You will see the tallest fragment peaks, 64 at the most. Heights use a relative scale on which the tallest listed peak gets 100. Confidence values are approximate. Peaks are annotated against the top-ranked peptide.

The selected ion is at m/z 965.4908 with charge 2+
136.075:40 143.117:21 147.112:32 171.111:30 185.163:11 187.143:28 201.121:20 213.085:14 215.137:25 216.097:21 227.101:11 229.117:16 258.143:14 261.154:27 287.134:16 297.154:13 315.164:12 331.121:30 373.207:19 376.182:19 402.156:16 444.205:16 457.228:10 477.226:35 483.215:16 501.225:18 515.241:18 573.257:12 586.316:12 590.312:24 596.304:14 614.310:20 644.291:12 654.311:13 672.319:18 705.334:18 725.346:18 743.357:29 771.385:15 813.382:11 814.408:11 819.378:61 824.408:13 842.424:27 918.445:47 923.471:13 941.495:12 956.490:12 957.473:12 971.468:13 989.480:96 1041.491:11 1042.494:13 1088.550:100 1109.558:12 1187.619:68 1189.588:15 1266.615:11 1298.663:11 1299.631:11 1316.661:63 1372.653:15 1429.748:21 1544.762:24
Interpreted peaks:
m/z 143.117: a2+
m/z 147.112: y1+
m/z 171.111: b2+
m/z 187.143: int. LT-CO
m/z 201.121: int. DL-CO
m/z 215.137: int. LT
m/z 216.097: int. ASG
m/z 229.117: int. DL
m/z 258.143: b3+
m/z 261.154: y2+
m/z 287.134: int. ASGA
m/z 297.154: b4-H2O+
m/z 315.164: b4+
m/z 331.121: int. TDN
m/z 376.182: y3+
m/z 444.205: int. NDLT
m/z 457.228: int. DLEV
m/z 477.226: y4+
m/z 483.215: b6-H2O+
m/z 501.225: b6+
m/z 586.316: a7+
m/z 590.312: y5+
m/z 596.304: b7-H2O+
m/z 614.310: b7+
m/z 705.334: y6+
m/z 725.346: b8-H2O+
m/z 743.357: b8+
m/z 819.378: y7+
m/z 824.408: b9-H2O+
m/z 842.424: b9+
m/z 918.445: y8+
m/z 923.471: b10-H2O+
m/z 941.495: b10+
m/z 956.490: precursor-H2O++
m/z 971.468: y9-H2O+
m/z 989.480: y9+
m/z 1088.550: y10+
m/z 1187.619: y11+
m/z 1298.663: y12-H2O+
m/z 1299.631: y12-NH3+
m/z 1316.661: y12+
m/z 1429.748: y13+
m/z 1544.762: y14+
Hits:
1. VASGADLEVVAVNDLTDNK: almost certain
Error: -1.1 ppm; Share of listed intensity explained: 79%; Backbone bonds with an ion: 17 of 18; Precursor neutral mass: 1928.967 Da; Termini: one end was not made by the enzyme; Residues whose order the peaks leave open: V1-A2

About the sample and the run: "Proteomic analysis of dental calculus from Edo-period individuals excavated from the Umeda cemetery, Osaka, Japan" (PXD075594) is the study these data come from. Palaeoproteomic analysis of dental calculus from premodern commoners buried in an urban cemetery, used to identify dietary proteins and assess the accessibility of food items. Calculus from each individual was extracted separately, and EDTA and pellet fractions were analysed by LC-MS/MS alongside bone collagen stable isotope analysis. Sample conditions: organism: Homo sapiens; material: dental calculus (archaeological). Enzyme: trypsin. Fragment spectra were generated by HCD and measured on Q Exactive Plus.